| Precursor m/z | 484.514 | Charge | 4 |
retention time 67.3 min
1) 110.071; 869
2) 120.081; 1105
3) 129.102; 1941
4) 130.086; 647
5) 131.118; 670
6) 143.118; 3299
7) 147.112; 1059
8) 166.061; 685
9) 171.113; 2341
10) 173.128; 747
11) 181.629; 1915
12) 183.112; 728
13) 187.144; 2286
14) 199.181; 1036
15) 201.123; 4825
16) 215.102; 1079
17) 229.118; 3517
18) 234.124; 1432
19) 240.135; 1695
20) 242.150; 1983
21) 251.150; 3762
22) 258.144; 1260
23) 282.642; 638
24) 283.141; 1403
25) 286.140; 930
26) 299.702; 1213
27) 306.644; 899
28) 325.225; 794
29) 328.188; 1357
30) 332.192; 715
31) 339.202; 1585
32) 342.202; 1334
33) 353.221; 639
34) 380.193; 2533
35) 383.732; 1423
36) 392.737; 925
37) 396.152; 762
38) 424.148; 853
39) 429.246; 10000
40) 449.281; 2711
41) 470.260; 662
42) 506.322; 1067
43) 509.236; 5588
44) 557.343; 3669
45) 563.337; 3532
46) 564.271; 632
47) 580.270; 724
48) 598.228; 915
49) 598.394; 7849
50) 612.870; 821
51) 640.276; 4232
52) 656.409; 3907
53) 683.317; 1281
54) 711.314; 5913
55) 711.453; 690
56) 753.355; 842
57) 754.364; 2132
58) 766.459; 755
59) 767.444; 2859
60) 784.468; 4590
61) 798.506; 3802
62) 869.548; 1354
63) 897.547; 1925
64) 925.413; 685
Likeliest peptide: LHEEMAVDLIQVKPGQK, near certain, 99%
PTMs: none
Elemental formula: C85H143N23O26S
Theoretical neutral mass: 1934.0295 Da
Share of listed intensity explained: 69%
Peaks accounted for:
| m/z | ion |
|---|---|
| 110.071 | immonium H |
| 129.102 | y1-18 |
| 130.086 | y1-17 |
| 143.118 | AV-28 internal |
| 147.112 | y1 |
| 171.113 | AV internal |
| 201.123 | DL-28 internal |
| 215.102 | VD internal |
| 229.118 | DL internal |
| 242.150 | IQ internal |
| 251.150 | b2 |
| 258.144 | y2-17 |
| 283.141 | PGQ internal |
| 286.140 | AVD internal |
| 325.225 | VKP internal |
| 328.188 | VDL internal |
| 332.192 | y3 |
| 342.202 | DLI internal |
| 380.193 | b3 |
| 392.737 | y7^2+ |
| 396.152 | HEE internal |
| 429.246 | y4 |
| 449.281 | y8^2+ |
| 470.260 | DLIQ internal |
| 509.236 | b4 |
| 557.343 | y5 |
| 563.337 | y10^2+ |
| 612.870 | y11^2+ |
| 640.276 | b5 |
| 656.409 | y6 |
| 683.317 | a6 |
| 711.314 | b6 |
| 767.444 | y7-17 |
| 784.468 | y7 |
| 897.547 | y8 |
| 925.413 | b8 |

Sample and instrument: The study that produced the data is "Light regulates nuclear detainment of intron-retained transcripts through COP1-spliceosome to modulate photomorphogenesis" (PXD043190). The sample material stems from Arabidopsis thaliana. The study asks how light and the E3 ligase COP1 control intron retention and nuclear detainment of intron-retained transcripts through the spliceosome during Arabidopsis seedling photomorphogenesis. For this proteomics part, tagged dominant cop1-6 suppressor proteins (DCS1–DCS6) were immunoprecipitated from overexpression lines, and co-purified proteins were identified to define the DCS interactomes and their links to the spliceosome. The sample: genotype: DCS2 overexpression (YFP tag); treatment: immunoprecipitation bait DCS2 (YFP tag). Proteins were cut into peptides with trypsin. Run on Orbitrap Fusion, fragmented with HCD.